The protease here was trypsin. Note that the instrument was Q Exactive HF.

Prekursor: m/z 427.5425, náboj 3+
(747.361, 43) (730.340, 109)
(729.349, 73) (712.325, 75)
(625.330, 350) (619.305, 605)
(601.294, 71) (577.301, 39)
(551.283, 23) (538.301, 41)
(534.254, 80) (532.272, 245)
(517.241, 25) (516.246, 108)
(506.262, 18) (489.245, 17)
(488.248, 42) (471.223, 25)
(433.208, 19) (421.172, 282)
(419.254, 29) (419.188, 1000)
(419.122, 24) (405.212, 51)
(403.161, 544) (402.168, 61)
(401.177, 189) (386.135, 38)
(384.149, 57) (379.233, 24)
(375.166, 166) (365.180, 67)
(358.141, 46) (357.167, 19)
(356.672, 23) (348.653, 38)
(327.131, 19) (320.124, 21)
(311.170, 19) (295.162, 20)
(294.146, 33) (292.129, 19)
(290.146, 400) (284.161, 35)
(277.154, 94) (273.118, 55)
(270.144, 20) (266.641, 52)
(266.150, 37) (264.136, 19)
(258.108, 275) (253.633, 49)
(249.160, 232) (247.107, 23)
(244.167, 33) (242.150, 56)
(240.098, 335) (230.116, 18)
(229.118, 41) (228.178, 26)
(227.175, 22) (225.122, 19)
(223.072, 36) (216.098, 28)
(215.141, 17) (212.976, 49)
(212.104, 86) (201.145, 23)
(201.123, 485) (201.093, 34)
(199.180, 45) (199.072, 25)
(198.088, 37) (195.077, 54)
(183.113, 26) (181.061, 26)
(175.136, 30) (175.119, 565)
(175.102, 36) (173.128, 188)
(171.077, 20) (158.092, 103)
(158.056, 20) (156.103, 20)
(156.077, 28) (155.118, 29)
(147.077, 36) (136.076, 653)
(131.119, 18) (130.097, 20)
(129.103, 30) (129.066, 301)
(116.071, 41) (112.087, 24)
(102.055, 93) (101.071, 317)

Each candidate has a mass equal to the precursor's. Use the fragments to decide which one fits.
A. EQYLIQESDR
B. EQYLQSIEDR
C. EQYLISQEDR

EQYLQSIEDR, listed as B.

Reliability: 99%
Peak annotations:
- y3+, 419.188
- imm(Y), 136.076
- y5+, 619.305
- y1+, 175.119
- b3-H2O+, 403.161
- int SI, 201.123
- y2+, 290.146
- b2-H2O+, 240.098
- imm(Q), 101.071
- b3+, 421.172
- b2+, 258.108
- y4+, 532.272
- int YL-CO, 249.160
- y3-H2O+, 401.177
- int SI-CO, 173.128
- y6-NH3+, 730.340
- b4-H2O+, 516.246
- y1-NH3+, 158.092
- int YL, 277.154
- a1+, 102.055
- b4+, 534.254
- y6-H2O+, 729.349
- y5-H2O+, 601.294
- y6-H2O++, 365.180
- int LQ, 242.150
- y2-NH3+, 273.118
- y4++, 266.641
- int QYL, 405.212
- y6+, 747.361
- int QS-H2O, 198.088
- y3-H2O++, 201.093
- int QS, 216.098
- int SI-H2O, 183.113
- imm(R-NH3), 112.087
- int QY-CO, 264.136
- int QY, 292.129
- a2+, 230.116
- a4+, 506.262